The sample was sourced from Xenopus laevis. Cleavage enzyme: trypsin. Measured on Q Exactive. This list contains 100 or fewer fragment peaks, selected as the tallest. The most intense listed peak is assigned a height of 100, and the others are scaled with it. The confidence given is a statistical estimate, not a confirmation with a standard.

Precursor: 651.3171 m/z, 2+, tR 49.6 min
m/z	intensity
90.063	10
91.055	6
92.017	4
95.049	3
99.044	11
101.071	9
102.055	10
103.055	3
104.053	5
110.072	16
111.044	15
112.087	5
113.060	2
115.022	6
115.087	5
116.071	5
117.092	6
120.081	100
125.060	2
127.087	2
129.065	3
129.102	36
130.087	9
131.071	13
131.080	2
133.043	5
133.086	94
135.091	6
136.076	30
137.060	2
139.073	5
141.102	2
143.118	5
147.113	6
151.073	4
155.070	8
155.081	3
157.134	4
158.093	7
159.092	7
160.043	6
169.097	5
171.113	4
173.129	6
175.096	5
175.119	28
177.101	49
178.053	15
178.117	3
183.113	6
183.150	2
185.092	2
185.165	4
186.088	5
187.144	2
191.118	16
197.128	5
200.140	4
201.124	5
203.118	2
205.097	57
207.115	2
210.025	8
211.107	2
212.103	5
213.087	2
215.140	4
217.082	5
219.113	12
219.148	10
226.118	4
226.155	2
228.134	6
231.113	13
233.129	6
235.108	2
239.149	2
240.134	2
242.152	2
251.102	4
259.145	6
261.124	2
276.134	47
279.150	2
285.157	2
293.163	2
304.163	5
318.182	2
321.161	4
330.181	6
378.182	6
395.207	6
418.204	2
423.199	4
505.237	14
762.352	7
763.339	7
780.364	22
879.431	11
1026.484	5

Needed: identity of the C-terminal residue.
Arginine, written R.

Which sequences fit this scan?
1) GFAFVQFSNER | 99%

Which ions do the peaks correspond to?
120.081 F immonium; 205.097 b2; 177.101 a2; 276.134 b3; 175.119 y1; 780.364 y6; 505.237 y4; 879.431 y7; 102.055 E immonium; 101.071 Q immonium; 158.093 y1-NH3; 763.339 y6-NH3; 762.352 y6-H2O; 395.207 a4; 112.087 R-NH3 immonium; 304.163 y2; 423.199 b4; 318.182 AFV internal; 418.204 y3

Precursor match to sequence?
The mass error is -0.3 ppm, as the calculated m/z is 651.3173.

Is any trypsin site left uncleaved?
Count: 0.

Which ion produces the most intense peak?
The peak at m/z 120.081 is assigned to F immonium, which represents the immonium ion of phenylalanine.